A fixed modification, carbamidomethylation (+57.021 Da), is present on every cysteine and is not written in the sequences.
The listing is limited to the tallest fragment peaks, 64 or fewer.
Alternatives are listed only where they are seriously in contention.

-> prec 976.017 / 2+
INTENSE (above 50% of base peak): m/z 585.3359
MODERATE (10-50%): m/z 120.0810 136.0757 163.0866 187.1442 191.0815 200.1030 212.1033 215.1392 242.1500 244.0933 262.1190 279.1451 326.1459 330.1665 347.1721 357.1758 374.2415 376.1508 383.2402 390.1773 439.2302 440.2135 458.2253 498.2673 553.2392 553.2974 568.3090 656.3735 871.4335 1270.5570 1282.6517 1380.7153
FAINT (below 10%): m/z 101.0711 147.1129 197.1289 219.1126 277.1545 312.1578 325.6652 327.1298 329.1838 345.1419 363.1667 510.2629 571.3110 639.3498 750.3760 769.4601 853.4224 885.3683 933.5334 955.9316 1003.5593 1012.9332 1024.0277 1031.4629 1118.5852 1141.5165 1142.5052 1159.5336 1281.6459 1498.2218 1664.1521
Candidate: TLDAGLVYDAYLAPNNLK
Reliability: 0.99
PTMs: none; Share of listed intensity explained: 55%; Source protein: Serotransferrin (TF, P02787); Neutral mass: 1950.019 Da; Stretches of unproven order: T1-L2, A4-G5, A10-Y11, P14-N15, N16-L17
Labelled peaks:
585.34	y5
187.14	a2
656.37	y6
440.21	b5-H2O
326.15	internal PNN
330.17	b3
439.23	internal PNNL
568.31	y5-NH3
553.30	b6-H2O
357.18	internal LDAG
136.08	imm(Y)
244.09	internal DAG
1380.72	y12
242.15	internal AGL
1282.65	y11 13C
215.14	b2
212.10	internal PN
458.23	b5
374.24	y3
769.46	y7
1281.65	y11
1003.56	y9
571.31	b6
1118.59	y10
147.11	y1
312.16	b3-H2O
277.15	internal YL
197.13	b2-H2O
639.35	y6-NH3

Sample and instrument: The sample comes from Homo sapiens. Sample conditions: clinical group: histologically normal; time: adult; material: lung; extract: basic reversed-phase peptide fractionation; method: basic reversed-phase fractionation, LTQ Orbitrap Velos; fraction: 15. Fragmentation used: HCD.